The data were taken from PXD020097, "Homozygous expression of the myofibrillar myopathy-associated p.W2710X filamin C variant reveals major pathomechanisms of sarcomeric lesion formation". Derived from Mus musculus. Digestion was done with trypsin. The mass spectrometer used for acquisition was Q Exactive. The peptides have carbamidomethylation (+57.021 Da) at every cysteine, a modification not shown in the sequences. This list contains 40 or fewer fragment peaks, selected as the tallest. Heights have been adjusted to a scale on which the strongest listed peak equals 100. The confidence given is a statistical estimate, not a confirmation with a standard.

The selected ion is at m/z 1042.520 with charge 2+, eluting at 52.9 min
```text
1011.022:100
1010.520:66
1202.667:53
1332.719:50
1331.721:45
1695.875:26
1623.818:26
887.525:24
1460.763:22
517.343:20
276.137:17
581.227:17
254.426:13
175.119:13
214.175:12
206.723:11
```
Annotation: 175.119 = y1, 517.343 = y4, 887.525 = y7, 1202.667 = y10, 1331.721 = y11, 1460.763 = y12, 1623.818 = y13, 276.137 = b2, 1010.520 = parent-CH4SO 2+, 1011.022 = parent-CH4SO 2+ isotope, 1332.719 = y11 isotope
Potential peptides:
1. M[Oxidation]KNAYEESLDQLETLKR (firm, 99%)
Molecular formula: C88H146N24O32S
Theoretical neutral mass: 2083.0256 Da
Bond coverage: 8 of 16
Observed mass: 2083.025 Da
Residues the ladder does not order: M1-K2, N3-A4, S8-D10, Q11-E13, T14-K16